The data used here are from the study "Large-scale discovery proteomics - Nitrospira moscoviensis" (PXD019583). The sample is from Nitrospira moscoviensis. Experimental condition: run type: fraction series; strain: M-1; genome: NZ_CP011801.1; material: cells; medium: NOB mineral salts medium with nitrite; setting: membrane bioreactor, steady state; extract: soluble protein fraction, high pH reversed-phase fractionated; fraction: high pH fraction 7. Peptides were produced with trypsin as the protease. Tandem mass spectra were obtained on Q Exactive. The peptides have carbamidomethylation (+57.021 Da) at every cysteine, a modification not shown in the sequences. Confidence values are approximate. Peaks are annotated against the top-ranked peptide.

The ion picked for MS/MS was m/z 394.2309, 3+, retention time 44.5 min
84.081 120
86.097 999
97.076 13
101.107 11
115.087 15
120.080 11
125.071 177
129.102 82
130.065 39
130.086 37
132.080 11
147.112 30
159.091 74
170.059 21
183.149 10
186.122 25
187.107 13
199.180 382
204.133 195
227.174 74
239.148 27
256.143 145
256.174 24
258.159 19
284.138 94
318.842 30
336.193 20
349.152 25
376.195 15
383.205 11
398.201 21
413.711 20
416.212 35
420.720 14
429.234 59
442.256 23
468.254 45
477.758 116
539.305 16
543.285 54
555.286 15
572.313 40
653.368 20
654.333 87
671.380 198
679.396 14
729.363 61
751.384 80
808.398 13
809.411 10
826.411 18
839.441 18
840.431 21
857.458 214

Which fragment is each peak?
86.10 is imm. L/I | 199.18 is a2 | 857.46 is y7 | 671.38 is y6 | 204.13 is y2 | 256.14 is int PW-CO | 84.08 is imm. K-NH3 | 477.76 is y8++ | 284.14 is int PW | 129.10 is y1-H2O | 751.38 is int PWVRPD | 159.09 is imm. W | 227.17 is b2 | 429.23 is y7++ | 468.25 is int VRPD | 572.31 is y5 | 130.09 is y1-NH3 | 416.21 is y4 | 318.84 is y8+++ | 147.11 is y1 | 186.12 is y2-H2O | 256.17 is int VR | 442.26 is int WVR | 398.20 is y4-H2O | 840.43 is y7-NH3 | 336.19 is y6++ | 653.37 is y6-H2O | 839.44 is y7-H2O | 539.31 is int PWVR | 555.29 is y5-NH3 | 420.72 is y7-NH3++ | 187.11 is y2-NH3 | 383.21 is int PWV | 101.11 is imm. K

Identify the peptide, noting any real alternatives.
- ILPWVRPDGK	very strong, 99%